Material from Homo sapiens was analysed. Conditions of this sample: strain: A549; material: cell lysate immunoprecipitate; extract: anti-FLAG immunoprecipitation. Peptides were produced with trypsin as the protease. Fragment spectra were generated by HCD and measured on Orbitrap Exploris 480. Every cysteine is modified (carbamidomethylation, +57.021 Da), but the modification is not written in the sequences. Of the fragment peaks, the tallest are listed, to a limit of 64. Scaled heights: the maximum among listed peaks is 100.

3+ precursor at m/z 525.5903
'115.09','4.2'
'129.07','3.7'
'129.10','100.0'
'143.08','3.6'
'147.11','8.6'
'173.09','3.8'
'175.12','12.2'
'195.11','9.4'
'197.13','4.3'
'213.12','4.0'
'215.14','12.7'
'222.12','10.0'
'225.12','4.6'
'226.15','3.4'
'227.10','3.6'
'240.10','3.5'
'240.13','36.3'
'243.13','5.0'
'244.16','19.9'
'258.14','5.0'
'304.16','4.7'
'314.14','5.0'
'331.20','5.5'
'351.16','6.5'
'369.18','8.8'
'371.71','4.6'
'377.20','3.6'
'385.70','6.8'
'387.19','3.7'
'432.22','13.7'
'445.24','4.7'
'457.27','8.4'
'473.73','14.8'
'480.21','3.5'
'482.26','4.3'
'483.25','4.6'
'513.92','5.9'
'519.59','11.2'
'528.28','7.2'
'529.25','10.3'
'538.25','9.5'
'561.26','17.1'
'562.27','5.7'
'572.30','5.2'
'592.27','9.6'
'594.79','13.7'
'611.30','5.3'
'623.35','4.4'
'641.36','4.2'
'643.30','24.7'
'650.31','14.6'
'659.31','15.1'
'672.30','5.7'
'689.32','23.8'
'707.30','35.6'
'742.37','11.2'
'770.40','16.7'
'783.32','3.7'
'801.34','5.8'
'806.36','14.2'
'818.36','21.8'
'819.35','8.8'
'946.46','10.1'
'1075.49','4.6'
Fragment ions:
240.13  b2-H2O
689.32  y5
818.36  y6
561.26  y4
659.31  y10^2
473.73  y7^2
650.31  y10-H2O^2
432.22  y3
594.79  y9^2
215.14  int(EL-CO)
175.12  y1
519.59  precursor-H2O^3
529.25  y8-H2O^2
946.46  y7
538.25  y8^2
369.18  b3-H2O
801.34  y6-NH3
672.30  y5-NH3
611.30  b5-H2O
243.13  int(EL)
258.14  b2
304.16  y2
225.12  int(EL-H2O)
483.25  b4-NH3
1075.49  y8
482.26  b4-H2O
387.19  b3
Best hit: EKELEKEQEQER
Posterior probability: 99%
Mods: none
Chemical formula: C64H107N19O27
Theoretical neutral mass: 1573.7584 Da
Precursor error: -5.9 ppm
Matched intensity: 44%
Bonds covered: 10 of 11
Residues the ladder does not order: E1-K2